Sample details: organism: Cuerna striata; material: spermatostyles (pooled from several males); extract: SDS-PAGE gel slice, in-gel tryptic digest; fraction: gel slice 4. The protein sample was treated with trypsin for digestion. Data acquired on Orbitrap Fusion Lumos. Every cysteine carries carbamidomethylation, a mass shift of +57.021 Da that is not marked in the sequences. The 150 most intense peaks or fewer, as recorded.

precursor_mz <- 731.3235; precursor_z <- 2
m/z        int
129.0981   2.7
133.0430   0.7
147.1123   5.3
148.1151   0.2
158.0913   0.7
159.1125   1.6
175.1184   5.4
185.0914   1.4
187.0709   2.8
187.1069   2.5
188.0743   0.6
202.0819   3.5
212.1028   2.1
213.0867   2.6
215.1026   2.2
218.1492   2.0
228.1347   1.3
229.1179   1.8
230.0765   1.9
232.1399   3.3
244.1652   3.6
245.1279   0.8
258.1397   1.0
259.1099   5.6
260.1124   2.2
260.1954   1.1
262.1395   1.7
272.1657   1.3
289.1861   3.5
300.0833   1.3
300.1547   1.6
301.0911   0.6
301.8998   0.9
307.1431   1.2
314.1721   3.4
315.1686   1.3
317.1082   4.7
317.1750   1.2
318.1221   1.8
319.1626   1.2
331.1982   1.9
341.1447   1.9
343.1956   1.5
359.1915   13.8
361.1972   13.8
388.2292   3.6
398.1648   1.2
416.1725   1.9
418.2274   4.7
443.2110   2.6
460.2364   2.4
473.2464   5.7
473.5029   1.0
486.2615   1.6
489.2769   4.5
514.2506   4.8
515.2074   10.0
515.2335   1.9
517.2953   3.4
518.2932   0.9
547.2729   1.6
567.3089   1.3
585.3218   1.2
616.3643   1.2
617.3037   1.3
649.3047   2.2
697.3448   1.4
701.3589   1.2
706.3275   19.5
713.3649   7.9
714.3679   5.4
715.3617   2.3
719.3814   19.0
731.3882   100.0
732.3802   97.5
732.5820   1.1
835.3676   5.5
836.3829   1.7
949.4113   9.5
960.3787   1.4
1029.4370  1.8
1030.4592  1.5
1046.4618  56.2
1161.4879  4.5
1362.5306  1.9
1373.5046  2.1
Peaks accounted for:
175.12  y1
232.14  y2
388.23  y4
489.28  y5
649.30  y6
706.33  y7
835.37  y8
949.41  y9
1046.46  y10
1161.49  y11
187.11  b2
416.17  b4
158.09  y1-NH3
1029.44  y10-NH3
398.16  b4-H2O
159.11  a2
185.09  DP-CO internal
187.07  EG internal
202.08  SN internal
212.10  PN internal
213.09  DP internal
230.08  ND internal
317.11  SND internal
341.14  PNE internal
133.04  immonium C(cam)
188.07  EG internal isotope
Leading candidate: VSNDPNEGCTGVGR, 99%
PTMs: only the fixed ones
Elemental formula: C56H92N20O24S
Calculated mass: 1460.6314 Da
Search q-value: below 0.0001
Source protein: TauD/TfdA-like domain-containing protein (g.18741, A0A1B6FFE2)